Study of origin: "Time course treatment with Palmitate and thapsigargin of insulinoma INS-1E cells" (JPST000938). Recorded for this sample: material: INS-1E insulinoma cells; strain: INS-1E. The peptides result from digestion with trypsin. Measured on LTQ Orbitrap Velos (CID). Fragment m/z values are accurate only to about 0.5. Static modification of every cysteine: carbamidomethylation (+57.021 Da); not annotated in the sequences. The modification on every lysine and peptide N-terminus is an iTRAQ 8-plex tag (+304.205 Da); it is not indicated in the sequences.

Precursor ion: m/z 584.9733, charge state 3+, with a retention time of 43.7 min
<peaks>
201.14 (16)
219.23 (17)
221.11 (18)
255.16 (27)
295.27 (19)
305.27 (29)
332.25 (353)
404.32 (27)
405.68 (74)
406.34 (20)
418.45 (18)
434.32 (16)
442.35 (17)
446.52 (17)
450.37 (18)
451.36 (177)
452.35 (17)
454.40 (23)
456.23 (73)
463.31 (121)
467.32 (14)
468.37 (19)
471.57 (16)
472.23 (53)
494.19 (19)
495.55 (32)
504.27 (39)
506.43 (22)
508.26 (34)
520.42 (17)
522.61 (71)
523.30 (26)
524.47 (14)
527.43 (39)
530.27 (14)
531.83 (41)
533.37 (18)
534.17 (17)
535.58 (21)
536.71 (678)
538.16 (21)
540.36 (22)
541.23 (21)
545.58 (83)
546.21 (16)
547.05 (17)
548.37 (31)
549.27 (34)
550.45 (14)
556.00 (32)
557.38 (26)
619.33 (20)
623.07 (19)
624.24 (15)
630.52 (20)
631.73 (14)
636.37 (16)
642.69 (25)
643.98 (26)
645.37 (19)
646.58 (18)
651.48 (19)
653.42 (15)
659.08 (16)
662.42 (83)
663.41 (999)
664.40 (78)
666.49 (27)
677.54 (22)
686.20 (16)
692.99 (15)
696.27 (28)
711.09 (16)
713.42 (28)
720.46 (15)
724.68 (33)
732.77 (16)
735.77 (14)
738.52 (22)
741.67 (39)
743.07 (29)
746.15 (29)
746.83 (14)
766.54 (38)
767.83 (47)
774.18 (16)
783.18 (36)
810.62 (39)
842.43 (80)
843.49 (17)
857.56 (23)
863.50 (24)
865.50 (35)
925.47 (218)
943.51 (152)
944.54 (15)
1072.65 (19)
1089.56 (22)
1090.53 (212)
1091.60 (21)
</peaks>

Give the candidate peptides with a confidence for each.
TCFETFPDK
Estimated confidence: 0.99

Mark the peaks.
451.36 = y1, 663.41 = y3, 332.25 = y3++, 810.62 = y4, 405.68 = y4++, 456.23 = y5++, 406.34 = b1, 713.42 = b3, 842.43 = b4, 943.51 = b5, 472.23 = b5++, 1090.53 = b6, 545.58 = b6++, 925.47 = b5-H2O, 463.31 = b5-H2O++, 536.71 = b6-H2O++, 452.35 = y1 isotope, 664.40 = y3 isotope, 843.49 = b4 isotope, 944.54 = b5 isotope, 1091.60 = b6 isotope

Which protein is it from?
Glycogen phosphorylase, brain form (Pygb, P53534, Rattus norvegicus), residues 325 to 333.

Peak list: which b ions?
b1, b3, b4, b5 and b6.